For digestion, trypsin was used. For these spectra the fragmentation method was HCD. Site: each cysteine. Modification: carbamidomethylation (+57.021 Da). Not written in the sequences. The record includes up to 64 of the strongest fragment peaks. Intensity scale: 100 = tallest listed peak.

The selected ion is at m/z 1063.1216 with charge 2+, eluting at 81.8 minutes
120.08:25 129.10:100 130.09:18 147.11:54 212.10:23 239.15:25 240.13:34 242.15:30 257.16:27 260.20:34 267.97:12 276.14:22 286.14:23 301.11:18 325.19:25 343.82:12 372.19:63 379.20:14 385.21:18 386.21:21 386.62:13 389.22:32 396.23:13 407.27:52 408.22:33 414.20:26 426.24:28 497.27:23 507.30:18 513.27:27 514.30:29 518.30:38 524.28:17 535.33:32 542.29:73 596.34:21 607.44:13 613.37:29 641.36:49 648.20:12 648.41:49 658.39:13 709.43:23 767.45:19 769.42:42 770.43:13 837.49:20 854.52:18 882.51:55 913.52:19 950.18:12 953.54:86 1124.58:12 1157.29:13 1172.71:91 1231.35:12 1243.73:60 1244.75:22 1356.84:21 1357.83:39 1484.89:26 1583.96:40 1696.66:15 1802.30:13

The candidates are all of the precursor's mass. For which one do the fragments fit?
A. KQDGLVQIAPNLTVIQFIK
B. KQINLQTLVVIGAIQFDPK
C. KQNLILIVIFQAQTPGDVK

A, which is KQDGLVQIAPNLTVIQFIK.

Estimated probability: 0.99
Ion assignments: {"120.08": "immonium F", "129.10": "y1-H2O", "130.09": "y1-NH3", "147.11": "y1", "212.10": "internal PN", "239.15": "b2-H2O", "240.13": "b2-NH3", "242.15": "internal QI", "257.16": "b2", "260.20": "y2", "276.14": "internal QF", "286.14": "internal DGL", "301.11": "internal QDG", "325.19": "internal PNL", "372.19": "b3", "385.21": "internal DGLV", "389.22": "internal IQF", "396.23": "internal IAPN", "407.27": "y3", "414.20": "internal QDGL", "426.24": "internal PNLT", "514.30": "a5", "518.30": "y4-NH3", "524.28": "b5-H2O", "535.33": "y4", "542.29": "b5", "613.37": "y11-H2O++", "641.36": "b6", "648.41": "y5", "769.42": "b7", "854.52": "a8", "882.51": "b8", "953.54": "b9", "1172.71": "y10", "1243.73": "y11", "1356.84": "y12", "1484.89": "y13", "1583.96": "y14"}